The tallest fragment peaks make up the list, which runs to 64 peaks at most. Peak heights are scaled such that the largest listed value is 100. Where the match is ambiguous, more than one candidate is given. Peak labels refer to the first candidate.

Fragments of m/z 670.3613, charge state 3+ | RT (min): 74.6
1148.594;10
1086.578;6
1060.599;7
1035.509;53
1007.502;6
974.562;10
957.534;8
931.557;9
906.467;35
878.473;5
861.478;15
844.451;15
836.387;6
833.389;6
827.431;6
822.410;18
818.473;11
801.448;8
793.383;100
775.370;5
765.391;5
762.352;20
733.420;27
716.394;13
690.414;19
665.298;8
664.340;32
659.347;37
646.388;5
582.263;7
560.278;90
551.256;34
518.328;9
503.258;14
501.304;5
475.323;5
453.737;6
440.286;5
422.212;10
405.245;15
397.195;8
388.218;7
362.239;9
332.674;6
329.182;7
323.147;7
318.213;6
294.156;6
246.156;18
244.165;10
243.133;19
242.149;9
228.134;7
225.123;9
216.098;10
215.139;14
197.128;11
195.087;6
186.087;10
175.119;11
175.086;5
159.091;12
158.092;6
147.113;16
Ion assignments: 147.113 [y1] | 318.213 [y2] | 405.245 [y3] | 518.328 [y4] | 646.388 [y5] | 733.420 [y6] | 861.478 [y7] | 974.562 [y8] | 195.087 [b2] | 294.156 [b3] | 422.212 [b4] | 551.256 [b5] | 664.340 [b6] | 332.674 [b6++] | 793.383 [b7] | 397.195 [b7++] | 906.467 [b8] | 453.737 [b8++] | 1035.509 [b9] | 1148.594 [b10] | 388.218 [y3-NH3] | 501.304 [y4-NH3] | 716.394 [y6-NH3] | 844.451 [y7-NH3] | 957.534 [y8-NH3] | 1086.578 [y9-NH3] | 775.370 [b7-H2O] | 765.391 [a7] | 878.473 [a8] | 215.139 [int(EL-CO)] | 216.098 [int(QS)] | 225.123 [int(EL-H2O)] | 228.134 [int(VQ)] | 242.149 [int(LQ)] | 243.133 [int(EL)] | 329.182 [int(LQS)]
Plausible peptides:
#1 HGVQELEIELQSQLSK[Carbamyl]K | 90%
Mods: carbamylation on K16
Formula: C86H145N25O30
Calculated monoisotopic mass: 2008.0589 Da
Error: +1.6 ppm
Backbone bonds with an ion: 15 of 16
From protein: Keratin, type I cytoskeletal 9 (KRT9, P35527)
Residues: 375-391
Protein's organism: Homo sapiens
Order not shown by the fragments: H1-G2

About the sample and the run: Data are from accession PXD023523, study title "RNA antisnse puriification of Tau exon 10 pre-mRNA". The biological material was derived from Homo sapiens. The protease used was trypsin. The instrument in this experiment was Q Exactive HF; ions were fragmented by HCD.